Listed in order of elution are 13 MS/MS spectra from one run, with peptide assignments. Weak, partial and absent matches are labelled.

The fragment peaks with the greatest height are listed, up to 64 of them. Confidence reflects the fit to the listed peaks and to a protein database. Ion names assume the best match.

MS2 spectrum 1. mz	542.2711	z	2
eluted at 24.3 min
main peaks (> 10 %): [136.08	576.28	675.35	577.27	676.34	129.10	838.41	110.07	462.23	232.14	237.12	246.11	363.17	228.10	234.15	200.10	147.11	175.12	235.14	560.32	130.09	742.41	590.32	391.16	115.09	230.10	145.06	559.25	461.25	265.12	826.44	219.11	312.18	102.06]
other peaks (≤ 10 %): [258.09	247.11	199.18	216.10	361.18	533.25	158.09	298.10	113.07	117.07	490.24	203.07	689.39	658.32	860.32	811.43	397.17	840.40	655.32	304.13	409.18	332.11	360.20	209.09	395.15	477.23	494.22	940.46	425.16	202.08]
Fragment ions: 110.07 [imm H] | 129.10 [y1-H2O] | 130.09 [y1-NH3] | 147.11 [y1] | 230.10 [a2] | 234.15 [y2] | 258.09 [b2] | 395.15 [b3] | 477.23 [y4] | 494.22 [b4] | 590.32 [y5] | 689.39 [y6] | 826.44 [y7]
Suggested sequence: PC(+57.02)HVIQDSK
Reliability: fairly confident, 90%
Termini: one end was not made by the enzyme

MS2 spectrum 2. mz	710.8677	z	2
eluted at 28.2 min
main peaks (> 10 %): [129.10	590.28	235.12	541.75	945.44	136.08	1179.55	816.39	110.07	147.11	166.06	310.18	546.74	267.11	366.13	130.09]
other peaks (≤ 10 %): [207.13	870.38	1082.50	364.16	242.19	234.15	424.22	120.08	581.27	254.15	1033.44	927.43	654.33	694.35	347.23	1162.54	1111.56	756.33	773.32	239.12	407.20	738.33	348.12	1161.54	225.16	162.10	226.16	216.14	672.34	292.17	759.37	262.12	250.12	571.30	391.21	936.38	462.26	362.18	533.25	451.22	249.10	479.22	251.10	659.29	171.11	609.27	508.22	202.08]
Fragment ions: 110.07 [imm H] | 120.08 [imm F] | 129.10 [y1-H2O] | 130.09 [y1-NH3] | 136.08 [imm Y] | 147.11 [y1] | 207.13 [int. PH-CO] | 225.16 [b2-NH3] | 226.16 [int. KP] | 235.12 [int. PH] | 239.12 [int. HE-CO] | 242.19 [b2] | 249.10 [int. HE-H2O] | 262.12 [int. FN] | 267.11 [int. HE] | 292.17 [y2-H2O] | 310.18 [y2] | 364.16 [int. PHE] | 407.20 [y3-NH3] | 424.22 [y3] | 508.22 [int. PHEGS] | 541.75 [y9^2] | 571.30 [y4] | 581.27 [y10-H2O^2] | 590.28 [y10^2] | 609.27 [int. PHEGST] | 654.33 [y11^2] | 672.34 [y5] | 759.37 [y6] | 816.39 [y7] | 927.43 [y8-H2O] | 945.44 [y8] | 1082.50 [y9] | 1111.56 [b10] | 1161.54 [y10-H2O] | 1162.54 [y10-H2O M+1] | 1179.55 [y10]
Suggested sequence: LKPHEGSTFNYK
Reliability: confident, 99%
Termini: one end was not made by the enzyme

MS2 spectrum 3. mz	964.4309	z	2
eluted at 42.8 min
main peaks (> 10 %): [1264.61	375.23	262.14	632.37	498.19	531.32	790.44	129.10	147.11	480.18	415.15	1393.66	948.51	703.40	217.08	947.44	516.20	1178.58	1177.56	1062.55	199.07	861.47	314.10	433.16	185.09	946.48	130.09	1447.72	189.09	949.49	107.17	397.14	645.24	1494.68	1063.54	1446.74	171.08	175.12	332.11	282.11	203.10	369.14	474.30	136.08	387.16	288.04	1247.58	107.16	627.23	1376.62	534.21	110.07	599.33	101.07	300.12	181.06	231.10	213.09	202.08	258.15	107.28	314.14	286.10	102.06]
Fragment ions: 102.06 [a1] | 129.10 [y1-H2O] | 130.09 [y1-NH3] | 147.11 [y1] | 185.09 [int. TT-H2O] | 189.09 [a2] | 199.07 [b2-H2O] | 202.08 [int. NS] | 203.10 [int. TT] | 213.09 [int. TE-H2O] | 217.08 [b2] | 231.10 [int. TE] | 258.15 [int. TGV] | 262.14 [y2] | 314.10 [b3-H2O] | 332.11 [b3] | 375.23 [y3] | 415.15 [b4-H2O] | 433.16 [b4] | 474.30 [y4] | 516.20 [b5-H2O] | 531.32 [y5] | 534.21 [b5] | 632.37 [y6] | 645.24 [b6-H2O] | 703.40 [y7] | 790.44 [y8] | 861.47 [y9] | 948.51 [y10] | 1062.55 [y11] | 1177.56 [y12] | 1178.58 [y12 M+1] | 1247.58 [y13-NH3] | 1264.61 [y13] | 1376.62 [y14-NH3] | 1393.66 [y14]
Suggested sequence: ESDTTESDNSASATGVIDK with an M+1 precursor
Reliability: confident, 99%

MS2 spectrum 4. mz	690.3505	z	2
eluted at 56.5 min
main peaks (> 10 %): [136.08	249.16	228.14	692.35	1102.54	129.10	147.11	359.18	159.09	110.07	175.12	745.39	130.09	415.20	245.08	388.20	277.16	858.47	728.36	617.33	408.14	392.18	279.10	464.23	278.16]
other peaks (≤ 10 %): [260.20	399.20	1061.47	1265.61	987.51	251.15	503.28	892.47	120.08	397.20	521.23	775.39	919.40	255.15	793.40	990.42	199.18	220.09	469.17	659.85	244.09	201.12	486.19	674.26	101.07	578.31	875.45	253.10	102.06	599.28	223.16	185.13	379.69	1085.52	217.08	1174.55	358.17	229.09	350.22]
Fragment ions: 101.07 [imm Q] | 102.06 [imm E] | 129.10 [y1-H2O] | 130.09 [y1-NH3] | 136.08 [imm Y] | 147.11 [y1] | 217.08 [int. DE-CO] | 229.09 [int. NN] | 244.09 [int. NE] | 245.08 [int. DE] | 249.16 [a2] | 260.20 [y2] | 277.16 [b2] | 279.10 [int. YD] | 358.17 [int. DEI] | 392.18 [b3] | 408.14 [int. YDE] | 486.19 [int. QNNE] | 503.28 [y4] | 521.23 [b4] | 617.33 [y5] | 728.36 [y6-NH3] | 745.39 [y6] | 858.47 [y7] | 987.51 [y8] | 1085.52 [y9-NH3] | 1102.54 [y9] | 1265.61 [y10]
Suggested sequence: IYDEIQNNEIK with an M+1 precursor
Reliability: confident, 99%

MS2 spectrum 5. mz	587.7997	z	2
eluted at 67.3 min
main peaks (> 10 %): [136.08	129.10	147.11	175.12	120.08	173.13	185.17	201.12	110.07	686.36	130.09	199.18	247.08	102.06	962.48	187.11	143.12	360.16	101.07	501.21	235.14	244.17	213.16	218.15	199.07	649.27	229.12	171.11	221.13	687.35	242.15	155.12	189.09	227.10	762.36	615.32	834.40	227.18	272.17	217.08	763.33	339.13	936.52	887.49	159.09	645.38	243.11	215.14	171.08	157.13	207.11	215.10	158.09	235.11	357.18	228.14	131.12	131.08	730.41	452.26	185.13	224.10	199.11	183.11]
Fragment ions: 102.06 [a1] | 120.08 [imm F] | 129.10 [y1-H2O] | 130.09 [y1-NH3] | 136.08 [imm Y] | 147.11 [y1] | 189.09 [a2] | 199.07 [b2-H2O] | 201.12 [y2-NH3] | 217.08 [b2] | 218.15 [y2] | 615.32 [y5] | 686.36 [y6]
Suggested sequence: ESASIAYSFAK with an M+1 precursor
Reliability: confident, 99%

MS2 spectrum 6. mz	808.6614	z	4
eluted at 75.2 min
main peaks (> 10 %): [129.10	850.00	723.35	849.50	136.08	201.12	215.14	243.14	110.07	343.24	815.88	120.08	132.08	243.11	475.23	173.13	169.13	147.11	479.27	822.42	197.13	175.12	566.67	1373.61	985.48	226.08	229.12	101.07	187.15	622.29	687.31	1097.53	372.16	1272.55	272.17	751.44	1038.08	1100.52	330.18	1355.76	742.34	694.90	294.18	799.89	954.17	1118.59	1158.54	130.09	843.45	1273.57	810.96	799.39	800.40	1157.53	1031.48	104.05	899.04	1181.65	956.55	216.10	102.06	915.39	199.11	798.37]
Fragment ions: 101.07 [imm Q] | 102.06 [imm E] | 110.07 [imm H] | 120.08 [imm F] | 129.10 [y1-H2O] | 130.09 [y1-NH3] | 136.08 [imm Y] | 147.11 [y1] | 226.08 [b2-NH3] | 243.11 [b2] | 343.24 [y3] | 372.16 [b3] | 566.67 [y15^3] | 694.90 [y12^2] | 751.44 [y13^2] | 849.50 [y15^2] | 850.00 [y15^2 M+1] | 899.04 [y16^2] | 956.55 [y17^2] | 1031.48 [b17-NH3^2] | 1038.08 [y18^2]
Suggested sequence: NQEAFDKYC(+57.02)YDVPVLHVDRPNQAKPVK with an M+1 precursor
Reliability: fairly confident, 90%

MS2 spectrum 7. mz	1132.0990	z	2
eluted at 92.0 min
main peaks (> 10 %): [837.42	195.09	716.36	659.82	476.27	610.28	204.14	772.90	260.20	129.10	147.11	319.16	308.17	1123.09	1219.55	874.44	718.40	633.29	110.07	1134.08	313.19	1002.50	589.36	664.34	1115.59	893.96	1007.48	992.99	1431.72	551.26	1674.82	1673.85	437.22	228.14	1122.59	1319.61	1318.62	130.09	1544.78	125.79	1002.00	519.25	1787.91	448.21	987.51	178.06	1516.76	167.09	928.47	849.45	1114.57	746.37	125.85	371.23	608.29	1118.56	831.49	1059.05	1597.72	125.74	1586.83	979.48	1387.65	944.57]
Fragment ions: 110.07 [imm H] | 129.10 [y1-H2O] | 130.09 [y1-NH3] | 147.11 [y1] | 167.09 [int. HG-CO] | 195.09 [int. HG] | 228.14 [b2] | 260.20 [y2] | 371.23 [y3-H2O] | 476.27 [y4] | 589.36 [y5] | 608.29 [b6] | 610.28 [b11^2] | 659.82 [b12^2] | 716.36 [b13^2] | 718.40 [y6] | 746.37 [b7-H2O] | 772.90 [b14^2] | 831.49 [y7] | 837.42 [b15^2] | 893.96 [b16^2] | 928.47 [b17-H2O^2] | 944.57 [y8] | 979.48 [a9] | 992.99 [b18-H2O^2] | 1002.00 [b18^2] | 1002.50 [b18^2 M+1] | 1007.48 [b9] | 1122.59 [precursor-H2O^2] | 1123.09 [precursor-NH3^2] | 1219.55 [b11] | 1318.62 [b12] | 1431.72 [b13] | 1544.78 [b14] | 1673.85 [b15]
Suggested sequence: VQAHGDRENPDVLIEISEIK with an M+1 precursor
Reliability: confident, 99%

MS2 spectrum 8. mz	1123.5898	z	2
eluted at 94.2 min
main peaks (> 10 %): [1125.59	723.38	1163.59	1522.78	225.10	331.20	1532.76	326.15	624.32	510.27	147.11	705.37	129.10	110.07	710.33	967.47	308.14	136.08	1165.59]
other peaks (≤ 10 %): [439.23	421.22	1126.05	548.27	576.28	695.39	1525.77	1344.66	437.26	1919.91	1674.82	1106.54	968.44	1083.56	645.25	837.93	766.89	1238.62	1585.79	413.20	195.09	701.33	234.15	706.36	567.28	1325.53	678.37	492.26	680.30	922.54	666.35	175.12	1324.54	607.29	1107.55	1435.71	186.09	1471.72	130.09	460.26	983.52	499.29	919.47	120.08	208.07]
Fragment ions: 110.07 [imm H] | 120.08 [imm F] | 129.10 [y1-H2O] | 130.09 [y1-NH3] | 136.08 [imm Y] | 147.11 [y1] | 186.09 [int. AN] | 225.10 [b2] | 308.14 [b3-H2O] | 326.15 [b3] | 421.22 [b4-H2O] | 439.23 [b4] | 492.26 [b5-H2O] | 510.27 [b5] | 607.29 [b6-NH3] | 624.32 [b6] | 695.39 [a7] | 705.37 [b7-H2O] | 706.36 [b7-NH3] | 710.33 [y5] | 723.38 [b7] | 967.47 [y8] | 1163.59 [y10] | 1522.78 [y13]
Suggested sequence: SHTLANVPYVPVGTVQC(+57.02)QFK with an M+1 precursor
Reliability: fairly confident, 90%

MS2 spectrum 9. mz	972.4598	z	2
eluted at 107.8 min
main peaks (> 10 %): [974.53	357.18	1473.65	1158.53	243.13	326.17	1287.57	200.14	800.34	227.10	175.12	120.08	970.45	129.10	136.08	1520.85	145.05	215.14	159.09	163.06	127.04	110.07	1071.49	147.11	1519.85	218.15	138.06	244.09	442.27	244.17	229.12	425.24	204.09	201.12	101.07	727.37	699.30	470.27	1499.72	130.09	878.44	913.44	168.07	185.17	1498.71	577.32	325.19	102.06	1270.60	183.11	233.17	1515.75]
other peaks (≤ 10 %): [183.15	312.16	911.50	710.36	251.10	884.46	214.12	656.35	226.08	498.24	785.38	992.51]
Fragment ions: 102.06 [imm E] | 136.08 [imm Y] | 159.09 [imm W] | 175.12 [y1] | 215.14 [a2] | 243.13 [b2] | 357.18 [b3] | 442.27 [a4] | 470.27 [b4] | 656.35 [b5] | 699.30 [y5] | 785.38 [b6] | 800.34 [y6] | 913.44 [y7] | 970.45 [y8] | 1071.49 [y9] | 1158.53 [y10] | 1287.57 [y11] | 1473.65 [y12]
Suggested sequence: LENIWESTGITSYNC(+57.02)R with an M+1 precursor
Reliability: confident, 99%

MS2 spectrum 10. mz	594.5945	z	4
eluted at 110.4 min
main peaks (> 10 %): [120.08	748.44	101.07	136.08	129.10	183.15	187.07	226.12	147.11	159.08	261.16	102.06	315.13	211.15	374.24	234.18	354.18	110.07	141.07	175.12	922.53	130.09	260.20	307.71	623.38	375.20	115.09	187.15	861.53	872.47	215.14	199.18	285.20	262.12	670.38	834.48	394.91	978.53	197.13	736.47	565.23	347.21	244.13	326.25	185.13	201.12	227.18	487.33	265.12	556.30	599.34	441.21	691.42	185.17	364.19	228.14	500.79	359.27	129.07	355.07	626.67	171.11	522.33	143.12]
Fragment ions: 102.06 [imm E] | 120.08 [imm F] | 129.10 [y1-H2O] | 130.09 [y1-NH3] | 136.08 [imm Y] | 147.11 [y1] | 260.20 [y2] | 285.20 [b2] | 359.27 [y3] | 364.19 [int. TYV] | 500.79 [b8^2] | 522.33 [y4] | 623.38 [y5] | 670.38 [b11^2] | 736.47 [y6] | 872.47 [b7] | 922.53 [y8]
Suggested sequence: RKPIFDDKPIEIGELTYVIK with an M+1 precursor
Reliability: confident, 99%

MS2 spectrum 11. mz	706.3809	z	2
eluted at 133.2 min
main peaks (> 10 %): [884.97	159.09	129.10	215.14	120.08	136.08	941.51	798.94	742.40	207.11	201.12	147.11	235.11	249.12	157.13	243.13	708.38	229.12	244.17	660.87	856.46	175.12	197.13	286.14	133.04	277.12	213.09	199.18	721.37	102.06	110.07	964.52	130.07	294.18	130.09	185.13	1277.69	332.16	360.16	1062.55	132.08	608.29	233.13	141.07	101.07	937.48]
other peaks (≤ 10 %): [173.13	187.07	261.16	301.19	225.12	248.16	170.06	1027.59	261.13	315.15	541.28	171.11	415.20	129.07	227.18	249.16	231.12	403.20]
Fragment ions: 120.08 [imm F] | 129.10 [y1-H2O] | 130.09 [y1-NH3] | 133.04 [imm C(cam)] | 147.11 [y1] | 207.11 [a2] | 235.11 [b2] | 244.17 [y2] | 301.19 [y3] | 608.29 [y5] | 721.37 [y6] | 1062.55 [y9]
Suggested sequence: SFINNIIC(+57.02)FGPK with an M+2 precursor
Reliability: leaning, 80%

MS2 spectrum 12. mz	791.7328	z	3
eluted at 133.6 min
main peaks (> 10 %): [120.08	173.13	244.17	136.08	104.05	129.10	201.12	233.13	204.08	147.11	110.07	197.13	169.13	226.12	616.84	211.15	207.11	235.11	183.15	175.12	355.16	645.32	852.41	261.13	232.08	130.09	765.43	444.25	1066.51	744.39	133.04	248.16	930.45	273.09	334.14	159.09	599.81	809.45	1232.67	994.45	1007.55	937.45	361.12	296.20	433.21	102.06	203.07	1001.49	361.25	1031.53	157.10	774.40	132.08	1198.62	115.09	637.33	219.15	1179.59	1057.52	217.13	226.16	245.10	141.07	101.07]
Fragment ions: 102.06 [imm E] | 104.05 [imm M] | 110.07 [imm H] | 120.08 [imm F] | 129.10 [y1-H2O] | 130.09 [y1-NH3] | 133.04 [imm C(cam)] | 147.11 [y1] | 173.13 [a2] | 201.12 [b2] | 296.20 [b3-H2O]
Suggested sequence: SILSNGFSC(+57.02)VMHLHTAIEEVK with an M+1 precursor
Reliability: doubtful, 25%
Competing matches: SILSN(+0.98)GFSC(+57.02)VMHLHTAIEEVK, doubtful, 10%

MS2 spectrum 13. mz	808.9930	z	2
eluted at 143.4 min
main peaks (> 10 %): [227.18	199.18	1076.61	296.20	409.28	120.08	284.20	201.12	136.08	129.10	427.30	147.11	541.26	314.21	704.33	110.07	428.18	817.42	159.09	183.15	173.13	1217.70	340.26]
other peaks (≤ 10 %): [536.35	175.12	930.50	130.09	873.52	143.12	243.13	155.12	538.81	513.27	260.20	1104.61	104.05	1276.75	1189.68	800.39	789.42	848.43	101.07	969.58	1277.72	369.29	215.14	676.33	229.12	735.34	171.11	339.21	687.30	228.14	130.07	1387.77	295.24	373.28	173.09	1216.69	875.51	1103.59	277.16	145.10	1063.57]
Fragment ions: 129.10 [y1-H2O] | 130.09 [y1-NH3] | 136.08 [imm Y] | 147.11 [y1] | 173.13 [int. LS-CO] | 199.18 [a2] | 201.12 [int. LS] | 227.18 [b2] | 228.14 [int. NL] | 260.20 [y2] | 277.16 [int. LY] | 296.20 [int. LLS-H2O] | 314.21 [int. LLS] | 340.26 [b3] | 373.28 [y3] | 409.28 [b4-H2O] | 427.30 [b4] | 428.18 [int. PSEN] | 536.35 [y4] | 538.81 [y9^2] | 541.26 [int. PSENL] | 704.33 [int. PSENLY] | 1076.61 [y9] | 1189.68 [y10]
Suggested sequence: LLLSIPSENLYLIK with an M+1 precursor
Reliability: confident, 99%

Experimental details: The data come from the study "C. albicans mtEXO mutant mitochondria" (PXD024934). The sample derives from Candida albicans. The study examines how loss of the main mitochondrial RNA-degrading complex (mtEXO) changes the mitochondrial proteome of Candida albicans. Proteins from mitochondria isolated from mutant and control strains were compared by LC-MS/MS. The protein sample was treated with trypsin for digestion. Fragment spectra were generated by HCD and measured on LTQ Orbitrap Elite.